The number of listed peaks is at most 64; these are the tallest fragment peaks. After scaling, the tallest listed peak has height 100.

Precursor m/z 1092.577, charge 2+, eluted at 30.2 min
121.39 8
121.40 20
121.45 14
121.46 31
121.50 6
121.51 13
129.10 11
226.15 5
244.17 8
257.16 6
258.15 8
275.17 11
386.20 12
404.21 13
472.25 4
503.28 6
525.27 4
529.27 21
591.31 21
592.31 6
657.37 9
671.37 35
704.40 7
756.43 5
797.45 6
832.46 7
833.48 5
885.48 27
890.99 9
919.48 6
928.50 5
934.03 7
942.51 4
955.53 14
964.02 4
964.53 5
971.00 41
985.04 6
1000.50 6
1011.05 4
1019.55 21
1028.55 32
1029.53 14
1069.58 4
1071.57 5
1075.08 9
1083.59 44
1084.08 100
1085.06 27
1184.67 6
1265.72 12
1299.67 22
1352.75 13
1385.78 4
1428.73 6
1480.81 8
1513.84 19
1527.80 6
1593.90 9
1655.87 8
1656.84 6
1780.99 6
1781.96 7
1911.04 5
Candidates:
#1 MGEQVLKRLEDEVKGGGNPK | 0.90
Molecular formula: C92H158N28O31S; Bond coverage: 9 of 19; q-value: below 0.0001; Protein match: Phosphoenolpyruvate carboxykinase [GTP] (pckG, B2URF0); Position in protein: 151-170; Observed mass: 2183.139 Da; Residues the ladder does not order: M1-E3, Q4-R8, L9-E10, G16-N18, P19-K20
Peak assignments:
129.10,y1-H2O
226.15,y2-H2O
244.17,y2
472.25,y5
529.27,y6
657.37,y7
756.43,y8
885.48,y9
934.03,y17 2+
942.51,b8
971.00,b18 2+
1000.50,y10
1084.08,precursor-NH3 2+
1184.67,b10
1299.67,b11
1428.73,b12
1527.80,b13
1655.87,b14
Probable co-eluting peptide: KSLFDIQSPVRIEPAVEQK (2+), giving y2 275.17, y3 404.21, y4 503.28, b5 591.31, y6 671.37, b6 704.40, b7 832.46, y11 1265.72, y12 1352.75, y13 1480.81, b13 1513.84, y14 1593.90, b16 1780.99

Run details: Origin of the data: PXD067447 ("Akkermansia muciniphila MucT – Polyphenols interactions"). The sample was taken from Akkermansia muciniphila ATCC BAA-835. Sample details: strain: MucT (ATCC BAA-835); material: cells; medium: basal medium; treatment: vehicle control; time: 21 h. Peptides were produced with trypsin as the protease. The instrument in this experiment was Orbitrap Exploris 480; ions were fragmented by HCD.